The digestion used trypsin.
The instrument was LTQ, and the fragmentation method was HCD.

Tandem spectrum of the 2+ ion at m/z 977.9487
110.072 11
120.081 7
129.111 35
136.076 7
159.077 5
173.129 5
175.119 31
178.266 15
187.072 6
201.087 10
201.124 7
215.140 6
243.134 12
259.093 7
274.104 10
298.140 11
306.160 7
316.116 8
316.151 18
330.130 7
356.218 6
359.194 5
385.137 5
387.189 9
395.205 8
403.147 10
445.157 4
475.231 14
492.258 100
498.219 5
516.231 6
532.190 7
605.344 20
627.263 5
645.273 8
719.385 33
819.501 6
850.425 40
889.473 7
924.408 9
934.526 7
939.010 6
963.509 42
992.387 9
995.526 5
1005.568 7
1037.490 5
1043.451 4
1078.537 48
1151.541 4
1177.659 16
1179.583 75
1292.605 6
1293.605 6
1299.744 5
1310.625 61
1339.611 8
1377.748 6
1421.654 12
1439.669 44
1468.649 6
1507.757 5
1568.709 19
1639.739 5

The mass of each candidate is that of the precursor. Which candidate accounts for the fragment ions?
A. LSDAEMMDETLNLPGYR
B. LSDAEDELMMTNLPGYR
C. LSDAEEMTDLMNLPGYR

The answer is C. For the b and y ions, the match counts are 12 for A, 12 for B and 19 for C.

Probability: 0.99
Interpreted peaks: 492.258: y4 | 1179.583: y10 | 1310.625: y11 | 1078.537: y9 | 1439.669: y12 | 963.509: y8 | 850.425: y7 | 719.385: y6 | 175.119: y1 | 605.344: y5 | 1568.709: y13 | 316.151: b3 | 475.231: y4-NH3 | 1421.654: y12-H2O | 298.140: b3-H2O | 403.147: internal SDAE | 274.104: internal SDA | 201.087: internal AE | 387.189: b4 | 992.387: b9 | 316.116: internal DAE | 395.205: y3 | 645.273: b6 | 330.130: internal AEE | 136.076: immonium Y | 201.124: b2 | 259.093: internal EE | 1293.605: y11-NH3 | 516.231: b5 | 187.072: internal DA | 1292.605: y11-H2O | 498.219: b5-H2O | 359.194: a4 | 173.129: a2 | 627.263: b6-H2O | 159.077: internal DA-CO | 1639.739: y14 | 445.157: internal DAEE